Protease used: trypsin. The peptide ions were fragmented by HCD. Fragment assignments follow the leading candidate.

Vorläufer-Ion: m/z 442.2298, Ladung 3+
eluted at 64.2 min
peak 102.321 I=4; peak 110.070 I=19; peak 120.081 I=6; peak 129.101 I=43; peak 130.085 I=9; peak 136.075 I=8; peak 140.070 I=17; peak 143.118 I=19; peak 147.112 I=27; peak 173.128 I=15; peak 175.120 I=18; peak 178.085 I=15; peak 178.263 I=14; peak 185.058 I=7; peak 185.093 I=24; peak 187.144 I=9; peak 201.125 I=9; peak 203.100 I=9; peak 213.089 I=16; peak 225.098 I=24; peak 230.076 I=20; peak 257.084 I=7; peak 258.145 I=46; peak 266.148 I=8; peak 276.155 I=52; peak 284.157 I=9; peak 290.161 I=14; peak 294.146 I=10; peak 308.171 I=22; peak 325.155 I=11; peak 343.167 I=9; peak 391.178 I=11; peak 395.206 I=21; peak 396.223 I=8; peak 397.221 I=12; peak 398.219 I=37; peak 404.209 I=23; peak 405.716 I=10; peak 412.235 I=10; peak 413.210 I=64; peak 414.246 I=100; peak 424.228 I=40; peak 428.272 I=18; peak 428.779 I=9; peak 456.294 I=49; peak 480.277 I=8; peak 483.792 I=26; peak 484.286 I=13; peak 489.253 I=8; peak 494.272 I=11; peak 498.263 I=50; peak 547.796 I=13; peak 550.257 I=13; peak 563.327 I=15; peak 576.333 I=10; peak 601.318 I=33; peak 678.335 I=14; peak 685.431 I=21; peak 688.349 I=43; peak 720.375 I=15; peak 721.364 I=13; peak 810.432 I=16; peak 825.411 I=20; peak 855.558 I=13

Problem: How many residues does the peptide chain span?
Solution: 12 residues long.

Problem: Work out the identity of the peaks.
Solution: y1+ +K = 147.11, y2+ +E = 276.16, y3+ +D = 391.18, y5+ +PI = 601.32, y6+ +S = 688.35, y7+ +H = 825.41, y7++ = 413.21, y9++ +GI = 498.26, y10++ +V = 547.80, y1-H2O+ = 129.10, y1-NH3+ = 130.09, y2-H2O+ = 258.15, y7-H2O++ = 404.21, y9-H2O++ = 489.25, b2-H2O+ = 213.09, a2+ = 203.10, int. GIH = 308.17, int. GIHS = 395.21, imm H = 110.07

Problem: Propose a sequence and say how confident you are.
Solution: {"ETVGIHSPIDEK": 0.99}

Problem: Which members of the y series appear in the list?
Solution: y1, y2, y3, y5, y6, y7, y9 and y10.

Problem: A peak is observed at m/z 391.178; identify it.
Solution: The peak at m/z 391.178 is the ion y3+, which here means the last 3 residues (DEK), charge 1+.

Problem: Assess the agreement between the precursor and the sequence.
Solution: Compared with the calculated m/z (442.2296), the error amounts to +0.4 ppm.